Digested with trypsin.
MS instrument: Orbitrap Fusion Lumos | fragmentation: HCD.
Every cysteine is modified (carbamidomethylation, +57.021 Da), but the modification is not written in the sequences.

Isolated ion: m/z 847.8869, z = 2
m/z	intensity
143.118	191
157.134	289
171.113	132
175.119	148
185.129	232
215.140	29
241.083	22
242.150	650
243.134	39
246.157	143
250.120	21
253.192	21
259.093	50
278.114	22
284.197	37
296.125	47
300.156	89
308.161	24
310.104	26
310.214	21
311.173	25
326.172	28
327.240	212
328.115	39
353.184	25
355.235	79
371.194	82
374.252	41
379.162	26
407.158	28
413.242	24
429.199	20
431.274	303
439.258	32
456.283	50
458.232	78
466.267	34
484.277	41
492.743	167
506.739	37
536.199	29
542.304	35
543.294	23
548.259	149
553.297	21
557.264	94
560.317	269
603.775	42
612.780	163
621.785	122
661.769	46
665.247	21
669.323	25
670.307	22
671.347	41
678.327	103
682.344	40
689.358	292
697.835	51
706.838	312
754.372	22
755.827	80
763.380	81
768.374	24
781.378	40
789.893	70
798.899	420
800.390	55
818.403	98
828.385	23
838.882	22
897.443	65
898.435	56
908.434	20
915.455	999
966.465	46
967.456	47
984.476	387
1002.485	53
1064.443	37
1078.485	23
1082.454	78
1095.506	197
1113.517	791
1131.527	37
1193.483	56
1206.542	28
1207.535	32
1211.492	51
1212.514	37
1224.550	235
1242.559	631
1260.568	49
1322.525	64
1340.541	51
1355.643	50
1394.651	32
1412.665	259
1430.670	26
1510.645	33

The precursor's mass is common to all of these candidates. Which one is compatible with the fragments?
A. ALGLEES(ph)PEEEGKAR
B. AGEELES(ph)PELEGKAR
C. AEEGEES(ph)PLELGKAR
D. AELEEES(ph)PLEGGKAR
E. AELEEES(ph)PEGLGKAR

A
Matching b and y ions: 18 for A, 5 for B, 4 for C, 4 for D and 4 for E.

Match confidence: very high, 99%
Fragment annotation: 915.455 = y8, 1113.517 = y10-H3PO4, 242.150 = b3, 1242.559 = y11-H3PO4, 798.899 = precursor-H3PO4 2+, 984.476 = y9-H3PO4, 706.838 = y13-H3PO4 2+, 431.274 = y4, 689.358 = y6, 157.134 = a2, 560.317 = y5, 1412.665 = y13-H3PO4, 185.129 = b2, 327.240 = a4, 143.118 = internal-LG-CO, 492.743 = y9-H3PO4 2+, 175.119 = y1, 246.157 = y2, 171.113 = internal-LG, 621.785 = y11-H3PO4 2+, 678.327 = y12-H3PO4 2+, 818.403 = y7, 557.264 = y10-H3PO4 2+, 300.156 = internal-GLE, 763.380 = y14-H3PO4 2+, 755.827 = y13 2+, 355.235 = b4, 1082.454 = y9, 458.232 = y8 2+, 897.443 = y8-H2O, 1322.525 = y11-H2O, 898.435 = y8-NH3, 1193.483 = y10-H2O, 800.390 = y7-H2O, 1340.541 = y11, 1211.492 = y10, 259.093 = internal-EE, 456.283 = a5, 1355.643 = y12-H3PO4, 661.769 = y11-H2O 2+, 484.277 = b5, 374.252 = y3, 671.347 = y6-H2O, 682.344 = b7-H3PO4, 243.134 = internal-LE, 284.197 = internal-LGL, 1064.443 = y9-H2O, 542.304 = y5-H2O, 466.267 = b5-H2O, 1510.645 = y13, 215.140 = internal-LE-CO, 413.242 = internal-LGLE, 543.294 = y5-NH3, 838.882 = precursor-H2O 2+, 670.307 = internal-PEEEGK, 241.083 = internal-EE-H2O, 429.199 = internal-GLEE, 908.434 = b9-H3PO4